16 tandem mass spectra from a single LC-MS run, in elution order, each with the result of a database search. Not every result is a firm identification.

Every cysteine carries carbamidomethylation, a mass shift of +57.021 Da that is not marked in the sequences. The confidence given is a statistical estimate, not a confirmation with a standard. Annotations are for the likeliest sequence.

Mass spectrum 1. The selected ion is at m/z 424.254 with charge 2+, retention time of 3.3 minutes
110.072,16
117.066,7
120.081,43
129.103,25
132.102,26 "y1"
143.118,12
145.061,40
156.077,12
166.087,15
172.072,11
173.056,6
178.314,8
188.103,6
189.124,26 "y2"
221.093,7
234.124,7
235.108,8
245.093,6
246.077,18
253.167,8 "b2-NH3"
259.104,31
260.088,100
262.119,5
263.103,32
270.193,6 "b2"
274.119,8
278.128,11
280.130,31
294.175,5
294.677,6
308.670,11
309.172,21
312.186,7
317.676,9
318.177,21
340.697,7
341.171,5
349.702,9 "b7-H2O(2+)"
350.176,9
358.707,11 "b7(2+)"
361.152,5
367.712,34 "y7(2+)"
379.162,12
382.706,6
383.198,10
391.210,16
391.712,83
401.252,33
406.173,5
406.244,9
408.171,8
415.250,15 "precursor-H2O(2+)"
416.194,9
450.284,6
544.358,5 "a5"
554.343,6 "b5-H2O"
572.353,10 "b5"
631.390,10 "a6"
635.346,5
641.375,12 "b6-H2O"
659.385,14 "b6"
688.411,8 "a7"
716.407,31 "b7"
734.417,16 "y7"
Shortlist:
1) IRKSSSGL | 85%
Modifications: none; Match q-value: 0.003; Taxon: Homo sapiens; Observed mass: 846.493 Da

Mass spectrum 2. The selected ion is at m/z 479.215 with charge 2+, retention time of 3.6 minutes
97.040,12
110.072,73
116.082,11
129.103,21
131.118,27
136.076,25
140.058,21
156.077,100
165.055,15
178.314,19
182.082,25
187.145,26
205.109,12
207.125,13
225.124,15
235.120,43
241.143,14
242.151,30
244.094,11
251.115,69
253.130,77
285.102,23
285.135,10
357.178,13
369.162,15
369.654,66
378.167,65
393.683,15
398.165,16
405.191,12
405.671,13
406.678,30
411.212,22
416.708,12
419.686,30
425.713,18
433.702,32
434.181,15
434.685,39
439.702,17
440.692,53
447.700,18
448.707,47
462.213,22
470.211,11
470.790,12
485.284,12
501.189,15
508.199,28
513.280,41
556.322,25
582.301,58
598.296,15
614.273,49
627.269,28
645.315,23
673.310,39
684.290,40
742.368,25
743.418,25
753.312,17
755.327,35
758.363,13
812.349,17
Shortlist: unknown
Observed mass: 956.415 Da

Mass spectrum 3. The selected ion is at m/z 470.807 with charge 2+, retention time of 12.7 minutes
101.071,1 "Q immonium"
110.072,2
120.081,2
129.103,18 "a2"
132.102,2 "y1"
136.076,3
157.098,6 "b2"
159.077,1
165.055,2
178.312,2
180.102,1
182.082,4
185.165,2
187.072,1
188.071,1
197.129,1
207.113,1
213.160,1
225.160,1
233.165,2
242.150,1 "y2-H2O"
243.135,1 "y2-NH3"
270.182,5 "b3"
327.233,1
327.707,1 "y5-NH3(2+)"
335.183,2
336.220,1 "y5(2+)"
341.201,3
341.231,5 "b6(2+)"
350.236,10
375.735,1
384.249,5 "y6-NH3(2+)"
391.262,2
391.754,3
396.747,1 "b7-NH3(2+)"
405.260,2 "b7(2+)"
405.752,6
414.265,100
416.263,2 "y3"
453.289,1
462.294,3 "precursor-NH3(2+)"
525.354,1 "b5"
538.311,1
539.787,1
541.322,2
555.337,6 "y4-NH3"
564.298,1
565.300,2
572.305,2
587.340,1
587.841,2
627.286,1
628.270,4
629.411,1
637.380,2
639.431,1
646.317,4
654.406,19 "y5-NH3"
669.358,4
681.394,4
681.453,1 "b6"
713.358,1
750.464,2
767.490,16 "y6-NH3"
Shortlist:
1) GVIVRRQL | 80%
Observed mass: 939.599 Da

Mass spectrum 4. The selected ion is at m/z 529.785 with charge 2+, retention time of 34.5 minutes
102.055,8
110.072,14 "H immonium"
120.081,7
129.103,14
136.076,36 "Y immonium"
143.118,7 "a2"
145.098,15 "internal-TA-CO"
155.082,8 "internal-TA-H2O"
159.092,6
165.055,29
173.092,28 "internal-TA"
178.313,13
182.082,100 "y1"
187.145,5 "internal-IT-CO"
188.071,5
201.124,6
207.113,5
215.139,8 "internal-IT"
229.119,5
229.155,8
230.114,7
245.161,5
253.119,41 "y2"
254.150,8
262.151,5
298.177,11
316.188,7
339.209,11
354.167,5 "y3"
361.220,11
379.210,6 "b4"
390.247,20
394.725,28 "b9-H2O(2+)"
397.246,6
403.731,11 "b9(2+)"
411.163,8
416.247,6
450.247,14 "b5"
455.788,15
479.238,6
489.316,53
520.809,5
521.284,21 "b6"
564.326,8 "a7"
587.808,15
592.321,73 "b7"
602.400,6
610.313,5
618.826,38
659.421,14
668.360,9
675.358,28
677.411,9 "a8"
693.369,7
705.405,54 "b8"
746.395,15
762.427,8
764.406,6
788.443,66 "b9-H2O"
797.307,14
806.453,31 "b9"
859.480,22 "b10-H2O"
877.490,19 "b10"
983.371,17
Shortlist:
1) LGAHAAAITAY | 99%
Modifications: none; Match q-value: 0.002; Observed mass: 1057.555 Da

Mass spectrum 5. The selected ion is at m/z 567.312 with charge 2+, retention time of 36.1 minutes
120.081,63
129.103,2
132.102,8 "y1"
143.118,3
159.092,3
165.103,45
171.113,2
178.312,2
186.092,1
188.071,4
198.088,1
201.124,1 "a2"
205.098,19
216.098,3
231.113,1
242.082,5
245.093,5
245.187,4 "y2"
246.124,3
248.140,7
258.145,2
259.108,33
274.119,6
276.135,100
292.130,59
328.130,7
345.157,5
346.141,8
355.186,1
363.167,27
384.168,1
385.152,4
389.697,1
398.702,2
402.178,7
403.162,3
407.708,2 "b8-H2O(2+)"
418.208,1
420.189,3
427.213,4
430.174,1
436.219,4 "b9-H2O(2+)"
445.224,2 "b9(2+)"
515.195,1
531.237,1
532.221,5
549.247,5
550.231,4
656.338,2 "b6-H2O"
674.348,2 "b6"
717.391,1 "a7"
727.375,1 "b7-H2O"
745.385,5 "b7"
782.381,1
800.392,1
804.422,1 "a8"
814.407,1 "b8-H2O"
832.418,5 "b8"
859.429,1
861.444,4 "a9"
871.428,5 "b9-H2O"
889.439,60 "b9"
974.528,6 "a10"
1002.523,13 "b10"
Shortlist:
1) EVRTSTASGLL | 95%
Modifications: none; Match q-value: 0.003; Taxon: Homo sapiens; Observed mass: 1132.609 Da

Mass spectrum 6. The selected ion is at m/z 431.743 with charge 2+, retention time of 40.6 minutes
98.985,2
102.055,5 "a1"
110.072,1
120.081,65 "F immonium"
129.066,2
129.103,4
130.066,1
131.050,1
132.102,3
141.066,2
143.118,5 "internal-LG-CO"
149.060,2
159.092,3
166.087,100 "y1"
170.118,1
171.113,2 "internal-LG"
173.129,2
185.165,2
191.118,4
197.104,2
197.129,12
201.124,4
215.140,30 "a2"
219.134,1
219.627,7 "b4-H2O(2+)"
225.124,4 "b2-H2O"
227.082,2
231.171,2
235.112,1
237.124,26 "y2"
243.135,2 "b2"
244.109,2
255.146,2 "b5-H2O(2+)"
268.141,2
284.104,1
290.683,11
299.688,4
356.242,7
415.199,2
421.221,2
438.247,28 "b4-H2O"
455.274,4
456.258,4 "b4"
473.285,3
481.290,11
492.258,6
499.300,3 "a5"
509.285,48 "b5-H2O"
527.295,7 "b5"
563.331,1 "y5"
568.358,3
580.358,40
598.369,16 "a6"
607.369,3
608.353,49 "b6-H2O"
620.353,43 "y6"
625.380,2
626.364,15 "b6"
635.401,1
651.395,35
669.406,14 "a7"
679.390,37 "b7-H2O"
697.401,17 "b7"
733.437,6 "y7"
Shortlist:
1) ELGRAVAF | 98%
Modifications: none; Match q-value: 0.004; Taxon: Homo sapiens; Observed mass: 861.471 Da

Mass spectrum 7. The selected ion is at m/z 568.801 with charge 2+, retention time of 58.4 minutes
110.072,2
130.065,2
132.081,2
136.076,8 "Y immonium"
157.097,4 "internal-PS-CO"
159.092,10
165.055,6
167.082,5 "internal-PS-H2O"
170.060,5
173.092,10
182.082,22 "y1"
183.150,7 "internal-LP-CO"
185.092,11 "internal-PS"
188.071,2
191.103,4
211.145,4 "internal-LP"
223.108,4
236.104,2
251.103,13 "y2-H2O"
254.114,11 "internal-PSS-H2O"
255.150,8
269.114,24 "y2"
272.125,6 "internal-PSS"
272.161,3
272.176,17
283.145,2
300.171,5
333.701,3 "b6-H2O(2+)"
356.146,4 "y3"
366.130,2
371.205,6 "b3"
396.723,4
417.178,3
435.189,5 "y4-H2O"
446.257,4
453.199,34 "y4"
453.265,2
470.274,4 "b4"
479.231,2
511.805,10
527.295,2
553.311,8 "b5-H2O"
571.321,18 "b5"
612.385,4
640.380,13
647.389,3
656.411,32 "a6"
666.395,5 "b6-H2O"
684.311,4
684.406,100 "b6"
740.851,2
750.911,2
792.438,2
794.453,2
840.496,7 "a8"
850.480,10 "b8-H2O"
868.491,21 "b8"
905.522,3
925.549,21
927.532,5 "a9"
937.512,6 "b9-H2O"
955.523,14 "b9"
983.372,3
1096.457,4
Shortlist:
1) RVDVTLPSSY | 99%
Modifications: none; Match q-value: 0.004; Taxon: Homo sapiens; Observed mass: 1135.587 Da

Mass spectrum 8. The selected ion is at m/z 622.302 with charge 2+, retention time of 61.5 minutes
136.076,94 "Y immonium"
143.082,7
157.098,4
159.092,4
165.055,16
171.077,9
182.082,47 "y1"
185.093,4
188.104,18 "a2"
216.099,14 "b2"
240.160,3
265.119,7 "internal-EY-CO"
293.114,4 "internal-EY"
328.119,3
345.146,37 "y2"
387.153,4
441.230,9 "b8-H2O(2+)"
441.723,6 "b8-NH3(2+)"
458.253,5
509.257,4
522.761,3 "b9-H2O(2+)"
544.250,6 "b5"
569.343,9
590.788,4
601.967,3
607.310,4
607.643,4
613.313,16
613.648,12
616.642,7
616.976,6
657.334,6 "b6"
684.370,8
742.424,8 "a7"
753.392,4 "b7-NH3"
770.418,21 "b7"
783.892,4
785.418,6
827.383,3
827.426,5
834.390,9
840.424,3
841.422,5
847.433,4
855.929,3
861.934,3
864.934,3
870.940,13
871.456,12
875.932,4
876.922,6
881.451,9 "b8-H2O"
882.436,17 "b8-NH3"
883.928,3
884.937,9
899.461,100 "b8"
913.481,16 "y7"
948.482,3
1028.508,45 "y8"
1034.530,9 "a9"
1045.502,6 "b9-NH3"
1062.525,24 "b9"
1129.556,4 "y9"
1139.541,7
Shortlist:
1) NTDGRLLEYY | 99%
Modifications: none; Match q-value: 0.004; Taxon: Homo sapiens; Observed mass: 1242.589 Da

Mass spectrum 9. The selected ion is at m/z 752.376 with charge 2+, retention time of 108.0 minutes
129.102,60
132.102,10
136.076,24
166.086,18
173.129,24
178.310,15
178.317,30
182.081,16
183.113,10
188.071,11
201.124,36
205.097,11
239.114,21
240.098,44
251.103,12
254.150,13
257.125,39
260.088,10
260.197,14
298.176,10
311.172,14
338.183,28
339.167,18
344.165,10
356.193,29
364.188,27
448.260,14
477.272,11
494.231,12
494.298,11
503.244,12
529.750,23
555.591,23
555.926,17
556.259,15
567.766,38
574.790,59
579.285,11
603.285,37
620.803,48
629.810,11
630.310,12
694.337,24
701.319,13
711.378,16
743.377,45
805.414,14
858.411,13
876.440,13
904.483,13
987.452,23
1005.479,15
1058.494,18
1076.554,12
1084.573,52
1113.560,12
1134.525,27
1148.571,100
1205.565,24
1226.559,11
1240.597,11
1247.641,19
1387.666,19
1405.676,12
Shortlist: no peptide assigned
Observed mass: 1502.737 Da

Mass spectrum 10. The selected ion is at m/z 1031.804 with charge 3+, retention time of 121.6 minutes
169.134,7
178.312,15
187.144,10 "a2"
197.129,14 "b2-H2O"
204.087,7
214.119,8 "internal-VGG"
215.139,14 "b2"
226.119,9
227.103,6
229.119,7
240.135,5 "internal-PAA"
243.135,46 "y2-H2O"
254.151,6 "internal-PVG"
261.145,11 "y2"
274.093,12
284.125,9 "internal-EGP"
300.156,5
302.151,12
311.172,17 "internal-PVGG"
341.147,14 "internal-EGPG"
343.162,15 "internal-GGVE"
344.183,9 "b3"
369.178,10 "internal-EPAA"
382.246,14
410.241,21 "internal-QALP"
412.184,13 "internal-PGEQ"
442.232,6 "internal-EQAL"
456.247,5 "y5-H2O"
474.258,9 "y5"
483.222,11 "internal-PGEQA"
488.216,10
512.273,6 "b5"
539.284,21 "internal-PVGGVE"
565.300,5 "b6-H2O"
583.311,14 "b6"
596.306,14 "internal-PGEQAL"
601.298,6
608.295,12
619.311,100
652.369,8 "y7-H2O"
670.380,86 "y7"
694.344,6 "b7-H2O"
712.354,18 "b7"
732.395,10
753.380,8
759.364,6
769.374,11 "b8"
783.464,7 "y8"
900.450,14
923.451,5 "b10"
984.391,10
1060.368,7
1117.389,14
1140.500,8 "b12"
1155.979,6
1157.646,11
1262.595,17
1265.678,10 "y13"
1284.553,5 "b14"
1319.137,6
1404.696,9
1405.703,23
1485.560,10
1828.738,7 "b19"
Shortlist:
1) TLEPAAEGPGGCGSGEENDPGEQALPVGGVEL | 90%
Modifications: only the fixed ones; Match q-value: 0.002; Taxon: Homo sapiens; Observed mass: 3092.390 Da

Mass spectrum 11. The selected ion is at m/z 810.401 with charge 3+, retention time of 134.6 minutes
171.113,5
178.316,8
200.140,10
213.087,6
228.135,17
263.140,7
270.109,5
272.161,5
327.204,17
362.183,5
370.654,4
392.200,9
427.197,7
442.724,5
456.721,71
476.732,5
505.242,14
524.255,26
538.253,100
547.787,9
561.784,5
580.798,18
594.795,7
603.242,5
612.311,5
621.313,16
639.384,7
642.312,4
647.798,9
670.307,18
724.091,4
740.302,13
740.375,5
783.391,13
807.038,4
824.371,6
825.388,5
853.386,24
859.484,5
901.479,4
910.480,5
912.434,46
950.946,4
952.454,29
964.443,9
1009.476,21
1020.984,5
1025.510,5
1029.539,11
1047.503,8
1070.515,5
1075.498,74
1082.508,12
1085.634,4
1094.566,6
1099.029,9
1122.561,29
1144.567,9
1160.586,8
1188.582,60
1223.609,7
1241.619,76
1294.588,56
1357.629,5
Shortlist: not identified
Observed mass: 2428.181 Da

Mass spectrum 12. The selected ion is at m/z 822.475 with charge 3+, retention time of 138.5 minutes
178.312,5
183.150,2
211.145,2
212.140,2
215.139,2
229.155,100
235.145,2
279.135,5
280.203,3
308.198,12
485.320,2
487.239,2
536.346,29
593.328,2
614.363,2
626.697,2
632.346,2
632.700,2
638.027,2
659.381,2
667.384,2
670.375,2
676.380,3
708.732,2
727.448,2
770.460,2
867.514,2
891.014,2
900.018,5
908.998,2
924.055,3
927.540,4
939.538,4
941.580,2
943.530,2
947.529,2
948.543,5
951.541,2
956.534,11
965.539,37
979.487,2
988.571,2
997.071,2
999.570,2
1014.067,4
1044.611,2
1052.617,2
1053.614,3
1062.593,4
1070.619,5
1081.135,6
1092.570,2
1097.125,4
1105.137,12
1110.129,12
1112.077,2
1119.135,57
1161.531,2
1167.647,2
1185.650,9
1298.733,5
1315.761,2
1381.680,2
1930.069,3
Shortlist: none found
Observed mass: 2464.403 Da

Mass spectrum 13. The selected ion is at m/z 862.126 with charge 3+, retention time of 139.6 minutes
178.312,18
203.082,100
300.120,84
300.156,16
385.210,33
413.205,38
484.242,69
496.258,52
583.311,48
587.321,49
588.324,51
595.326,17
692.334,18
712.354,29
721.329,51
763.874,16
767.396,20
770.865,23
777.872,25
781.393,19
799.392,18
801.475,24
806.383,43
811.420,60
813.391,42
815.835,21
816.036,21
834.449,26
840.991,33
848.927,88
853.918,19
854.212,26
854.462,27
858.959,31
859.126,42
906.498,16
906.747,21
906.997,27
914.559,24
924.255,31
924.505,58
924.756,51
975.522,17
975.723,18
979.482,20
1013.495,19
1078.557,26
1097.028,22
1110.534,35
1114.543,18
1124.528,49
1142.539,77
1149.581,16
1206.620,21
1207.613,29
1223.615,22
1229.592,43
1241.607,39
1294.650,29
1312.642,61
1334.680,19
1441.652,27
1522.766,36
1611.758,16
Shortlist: unknown
Observed mass: 2583.356 Da

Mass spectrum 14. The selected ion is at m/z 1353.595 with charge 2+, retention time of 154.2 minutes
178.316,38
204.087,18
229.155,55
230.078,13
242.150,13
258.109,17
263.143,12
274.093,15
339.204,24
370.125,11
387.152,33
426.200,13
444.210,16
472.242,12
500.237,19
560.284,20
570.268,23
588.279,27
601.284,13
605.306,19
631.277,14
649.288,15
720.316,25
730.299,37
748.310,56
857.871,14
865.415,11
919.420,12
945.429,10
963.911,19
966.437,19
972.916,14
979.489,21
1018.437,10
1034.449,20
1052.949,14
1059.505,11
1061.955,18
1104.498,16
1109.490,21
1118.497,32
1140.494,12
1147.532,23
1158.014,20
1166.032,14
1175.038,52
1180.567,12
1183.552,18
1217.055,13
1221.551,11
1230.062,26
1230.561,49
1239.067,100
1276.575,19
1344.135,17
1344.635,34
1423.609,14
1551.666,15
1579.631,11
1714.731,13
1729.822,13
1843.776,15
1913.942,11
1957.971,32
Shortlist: none found
Observed mass: 2705.175 Da

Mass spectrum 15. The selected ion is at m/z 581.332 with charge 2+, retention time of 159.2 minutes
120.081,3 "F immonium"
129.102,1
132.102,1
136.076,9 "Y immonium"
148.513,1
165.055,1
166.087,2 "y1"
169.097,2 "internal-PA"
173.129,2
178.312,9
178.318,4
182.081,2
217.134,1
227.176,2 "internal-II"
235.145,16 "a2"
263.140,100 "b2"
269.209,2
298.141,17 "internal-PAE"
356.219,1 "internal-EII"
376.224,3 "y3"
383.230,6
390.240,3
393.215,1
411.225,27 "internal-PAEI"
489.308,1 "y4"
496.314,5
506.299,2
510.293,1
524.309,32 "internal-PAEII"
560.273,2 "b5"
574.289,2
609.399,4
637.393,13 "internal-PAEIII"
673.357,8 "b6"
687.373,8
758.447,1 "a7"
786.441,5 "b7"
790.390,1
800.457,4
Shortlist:
1) YVPAEIIIPF | 80%
2) LGEM[+15.9949]ILLLPF | 5%
Observed mass: 1160.649 Da

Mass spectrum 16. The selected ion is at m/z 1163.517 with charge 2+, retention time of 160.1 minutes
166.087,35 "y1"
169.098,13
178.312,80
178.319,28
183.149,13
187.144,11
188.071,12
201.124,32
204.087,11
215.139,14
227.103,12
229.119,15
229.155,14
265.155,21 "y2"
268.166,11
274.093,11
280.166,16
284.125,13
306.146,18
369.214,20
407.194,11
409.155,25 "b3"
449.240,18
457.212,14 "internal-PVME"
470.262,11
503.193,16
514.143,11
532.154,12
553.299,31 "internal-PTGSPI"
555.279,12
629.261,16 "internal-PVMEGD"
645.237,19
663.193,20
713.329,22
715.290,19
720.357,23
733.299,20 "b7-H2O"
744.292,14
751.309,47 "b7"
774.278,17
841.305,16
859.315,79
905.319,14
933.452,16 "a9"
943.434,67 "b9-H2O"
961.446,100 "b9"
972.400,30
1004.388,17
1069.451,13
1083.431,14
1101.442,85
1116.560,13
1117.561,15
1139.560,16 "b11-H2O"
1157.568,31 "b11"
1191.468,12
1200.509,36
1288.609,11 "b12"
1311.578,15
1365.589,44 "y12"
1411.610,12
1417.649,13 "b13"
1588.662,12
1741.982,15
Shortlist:
1) TFCPTGSPIPVMEGDDDIEVF | 90%
Modifications: only the fixed ones; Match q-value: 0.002; Taxon: Homo sapiens; Observed mass: 2325.019 Da

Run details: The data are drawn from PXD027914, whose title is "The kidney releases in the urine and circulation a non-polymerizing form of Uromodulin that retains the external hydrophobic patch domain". The sample under study is from Homo sapiens. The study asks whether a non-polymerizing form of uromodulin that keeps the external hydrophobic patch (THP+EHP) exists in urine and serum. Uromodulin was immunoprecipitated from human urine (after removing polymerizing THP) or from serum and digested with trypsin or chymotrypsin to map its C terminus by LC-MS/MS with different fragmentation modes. Protease used: chymotrypsin. Fragmentation method: HCD.